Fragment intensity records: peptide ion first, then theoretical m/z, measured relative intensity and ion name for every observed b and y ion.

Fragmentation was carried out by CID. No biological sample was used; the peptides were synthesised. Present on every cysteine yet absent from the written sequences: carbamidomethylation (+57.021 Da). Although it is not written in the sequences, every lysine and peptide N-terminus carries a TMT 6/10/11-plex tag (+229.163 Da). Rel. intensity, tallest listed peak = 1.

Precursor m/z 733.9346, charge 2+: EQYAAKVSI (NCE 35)
peak_mz = 359.213, i = 0.180, ion = b1
peak_mz = 487.271, i = 0.180, ion = b2
peak_mz = 575.337, i = 1.000, ion = b6(2+)
peak_mz = 624.871, i = 0.600, ion = b7(2+)
peak_mz = 650.335, i = 0.160, ion = b3
peak_mz = 668.387, i = 0.670, ion = b8(2+)
peak_mz = 675.460, i = 0.120, ion = y4
peak_mz = 721.372, i = 0.130, ion = b4
peak_mz = 746.497, i = 0.140, ion = y5
peak_mz = 792.409, i = 0.120, ion = b5
peak_mz = 817.534, i = 0.180, ion = y6
peak_mz = 980.598, i = 0.180, ion = y7
peak_mz = 1108.656, i = 0.170, ion = y8

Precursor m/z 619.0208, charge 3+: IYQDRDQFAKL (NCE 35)
peak_mz = 343.254, i = 0.179, ion = b1
peak_mz = 453.256, i = 0.107, ion = b5(2+)
peak_mz = 475.779, i = 0.018, ion = y6(2+)
peak_mz = 489.360, i = 0.286, ion = y2
peak_mz = 506.318, i = 0.143, ion = b2
peak_mz = 510.769, i = 0.696, ion = b6(2+)
peak_mz = 553.830, i = 1.000, ion = y7(2+)
peak_mz = 560.397, i = 0.357, ion = y3
peak_mz = 574.799, i = 0.339, ion = b7(2+)
peak_mz = 611.343, i = 0.036, ion = y8(2+)
peak_mz = 634.376, i = 0.179, ion = b3
peak_mz = 648.333, i = 0.054, ion = b8(2+)
peak_mz = 675.372, i = 0.071, ion = y9(2+)
peak_mz = 683.851, i = 0.054, ion = b9(2+)
peak_mz = 707.465, i = 0.196, ion = y4
peak_mz = 749.403, i = 0.607, ion = b4
peak_mz = 756.904, i = 0.679, ion = y10(2+)
peak_mz = 835.524, i = 0.214, ion = y5
peak_mz = 862.480, i = 0.036, ion = b10(2+)
peak_mz = 950.551, i = 0.125, ion = y6
peak_mz = 1020.531, i = 0.036, ion = b6

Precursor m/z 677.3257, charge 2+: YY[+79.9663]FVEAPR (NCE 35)
peak_mz = 272.172, i = 0.190, ion = y2
peak_mz = 343.209, i = 0.570, ion = y3
peak_mz = 393.234, i = 0.050, ion = b1
peak_mz = 472.251, i = 0.090, ion = y4
peak_mz = 571.320, i = 0.030, ion = y5
peak_mz = 636.263, i = 0.080, ion = b2
peak_mz = 718.388, i = 0.030, ion = y6
peak_mz = 783.332, i = 0.100, ion = b3
peak_mz = 882.400, i = 0.210, ion = b4
peak_mz = 961.418, i = 0.080, ion = y7
peak_mz = 1011.443, i = 1.000, ion = b5
peak_mz = 1082.480, i = 0.500, ion = b6
peak_mz = 1179.532, i = 0.050, ion = b7

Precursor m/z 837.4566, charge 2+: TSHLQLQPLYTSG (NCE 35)
peak_mz = 427.182, i = 0.020, ion = y4
peak_mz = 455.271, i = 0.040, ion = b6(2+)
peak_mz = 519.301, i = 0.230, ion = b7(2+)
peak_mz = 555.309, i = 0.040, ion = b3
peak_mz = 567.827, i = 0.090, ion = b8(2+)
peak_mz = 624.369, i = 0.410, ion = b9(2+)
peak_mz = 637.319, i = 0.480, ion = y6
peak_mz = 668.393, i = 0.060, ion = b4
peak_mz = 705.901, i = 0.420, ion = b10(2+)
peak_mz = 756.425, i = 0.160, ion = b11(2+)
peak_mz = 765.378, i = 0.060, ion = y7
peak_mz = 796.451, i = 0.110, ion = b5
peak_mz = 799.941, i = 0.070, ion = b12(2+)
peak_mz = 878.462, i = 0.010, ion = y8
peak_mz = 909.536, i = 0.190, ion = b6
peak_mz = 1006.520, i = 0.020, ion = y9
peak_mz = 1037.594, i = 1.000, ion = b7
peak_mz = 1247.731, i = 0.060, ion = b9
peak_mz = 1410.794, i = 0.020, ion = b10

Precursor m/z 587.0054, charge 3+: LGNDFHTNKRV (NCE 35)
peak_mz = 343.254, i = 0.020, ion = b1
peak_mz = 400.276, i = 0.010, ion = b2
peak_mz = 423.772, i = 0.020, ion = y5(2+)
peak_mz = 457.240, i = 0.020, ion = b6(2+)
peak_mz = 492.301, i = 0.030, ion = y6(2+)
peak_mz = 507.764, i = 0.040, ion = b7(2+)
peak_mz = 514.319, i = 0.030, ion = b3
peak_mz = 564.785, i = 0.030, ion = b8(2+)
peak_mz = 565.835, i = 1.000, ion = y7(2+)
peak_mz = 623.349, i = 0.010, ion = y8(2+)
peak_mz = 629.346, i = 0.590, ion = b4
peak_mz = 631.445, i = 0.030, ion = y3
peak_mz = 708.881, i = 0.090, ion = y10(2+)
peak_mz = 743.414, i = 0.030, ion = b9(2+)
peak_mz = 745.488, i = 0.020, ion = y4
peak_mz = 776.414, i = 0.050, ion = b5
peak_mz = 846.536, i = 0.020, ion = y5